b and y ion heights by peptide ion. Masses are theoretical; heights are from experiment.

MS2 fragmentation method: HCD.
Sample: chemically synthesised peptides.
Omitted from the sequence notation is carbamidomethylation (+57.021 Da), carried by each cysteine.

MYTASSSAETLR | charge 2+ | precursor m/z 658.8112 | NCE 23
1185.575/8% (y11)
1142.503/1% (b11)
1029.419/1% (b10)
1022.511/100% (y10)
928.372/2% (b9)
921.464/47% (y9)
850.427/72% (y8)
799.329/1% (b8)
763.394/38% (y7)
728.292/1% (b7)
676.362/25% (y6)
593.291/14% (y11 2+)
589.330/14% (y5)
554.228/7% (b5)
518.293/9% (y4)
511.759/22% (y10 2+)
467.196/10% (b4)
461.235/1% (y9 2+)
425.717/1% (y8 2+)
396.159/31% (b3)
389.251/7% (y3)
295.111/56% (b2)
288.203/3% (y2)
175.119/4% (y1)

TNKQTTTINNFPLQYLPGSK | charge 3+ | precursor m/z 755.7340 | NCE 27
1473.770/1% (b13)
1377.716/3% (y12)
1360.686/1% (b12)
1263.673/10% (y11)
1263.633/10% (b11)
1149.630/7% (y10)
1116.564/9% (b10)
1025.552/1% (y18 2+)
1016.529/1% (b18 2+)
1002.562/100% (y9)
939.491/1% (b16 2+)
905.509/11% (y8)
888.479/8% (b8)
882.949/2% (b15 2+)
801.418/2% (b14 2+)
792.425/16% (y7)
775.394/9% (b7)
737.388/2% (b13 2+)
680.846/1% (b12 2+)
674.347/5% (b6)
664.366/15% (y6)
632.320/26% (b11 2+)
575.319/11% (y10 2+)
573.299/6% (b5)
558.786/22% (b10 2+)
501.785/47% (y9 2+)
501.303/9% (y5)
472.251/5% (b4)
444.743/2% (b8 2+)
388.219/60% (y4)
344.193/2% (b3)
291.166/3% (y3)
234.145/1% (y2)
216.098/4% (b2)
147.113/2% (y1)

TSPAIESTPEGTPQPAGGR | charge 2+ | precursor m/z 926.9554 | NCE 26
1383.650/31% (y14)
1254.607/38% (y13)
1167.575/16% (y12)
1066.528/100% (y11)
840.432/7% (y9)
832.916/53% (y17 2+)
787.383/6% (b8)
783.411/6% (y8)
686.336/4% (b7)
682.363/20% (y7)
599.304/10% (b6)
470.261/8% (b5)
457.252/15% (y5)
357.177/14% (b4)
289.162/5% (y3)

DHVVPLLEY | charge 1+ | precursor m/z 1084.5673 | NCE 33
903.493/1% (b8)
774.451/2% (b7)
733.413/3% (y6)
661.367/3% (b6)
634.345/15% (y5)
548.283/3% (b5)
537.292/1% (y4)
451.230/27% (b4)
424.208/3% (y3)
352.162/100% (b3)
311.124/2% (y2)
253.093/58% (b2)
182.081/1% (y1)